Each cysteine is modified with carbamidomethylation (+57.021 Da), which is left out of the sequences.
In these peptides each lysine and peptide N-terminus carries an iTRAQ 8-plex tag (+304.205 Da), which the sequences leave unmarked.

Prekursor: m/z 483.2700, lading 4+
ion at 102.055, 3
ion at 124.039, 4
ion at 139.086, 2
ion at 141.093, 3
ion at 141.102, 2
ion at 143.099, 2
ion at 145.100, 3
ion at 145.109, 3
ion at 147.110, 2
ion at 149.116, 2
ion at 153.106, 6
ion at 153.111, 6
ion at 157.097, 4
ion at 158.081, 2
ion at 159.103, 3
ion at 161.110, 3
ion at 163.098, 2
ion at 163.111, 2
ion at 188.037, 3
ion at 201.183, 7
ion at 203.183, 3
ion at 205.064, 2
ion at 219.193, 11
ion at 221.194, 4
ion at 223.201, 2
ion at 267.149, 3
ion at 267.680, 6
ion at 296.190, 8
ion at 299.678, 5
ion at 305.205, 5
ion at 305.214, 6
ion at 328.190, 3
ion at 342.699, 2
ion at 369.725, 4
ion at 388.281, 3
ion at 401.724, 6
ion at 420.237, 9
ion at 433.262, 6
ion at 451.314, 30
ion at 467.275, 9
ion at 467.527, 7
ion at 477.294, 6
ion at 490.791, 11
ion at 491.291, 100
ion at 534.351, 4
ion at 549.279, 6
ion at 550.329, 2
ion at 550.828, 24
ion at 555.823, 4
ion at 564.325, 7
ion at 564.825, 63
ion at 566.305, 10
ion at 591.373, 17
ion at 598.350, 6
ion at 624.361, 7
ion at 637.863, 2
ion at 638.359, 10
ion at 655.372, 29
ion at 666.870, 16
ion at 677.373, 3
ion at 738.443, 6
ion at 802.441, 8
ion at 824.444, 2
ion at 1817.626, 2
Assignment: DEKFFGM[Oxidation]K
How sure: 0.99
Modifications: oxidation on M7 | Theoretical neutral mass: 1929.0798 Da | Intensity explained: 67%
Peak assignments: E immonium 102.055 | internal GM[Oxidation] 205.064 | y2-CH4SO 2+ 267.680 | y3-CH4SO 2+ 296.190 | y2 2+ 299.678 | whole tag 305.214 | y3 2+ 328.190 | y4-CH4SO 2+ 369.725 | y4 2+ 401.724 | b1 420.237 | y1 451.314 | p-CH4SO 4+ 467.275 | p-CH4SO 4+ iso1 467.527 | b3 2+ 491.291 | y2-CH4SO 534.351 | b2 549.279 | b4-H2O 2+ 555.823 | b4 2+ 564.825 | y3-CH4SO 591.373 | y2 598.350 | b5 2+ 638.359 | y3 655.372 | b6 2+ 666.870 | y4-CH4SO 738.443 | y4 802.441

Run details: Organism of origin: Phaeodactylum tricornutum. Recorded for this sample: material: cells; fraction: fraction 3. Measurements were performed with LTQ Orbitrap Velos as the instrument.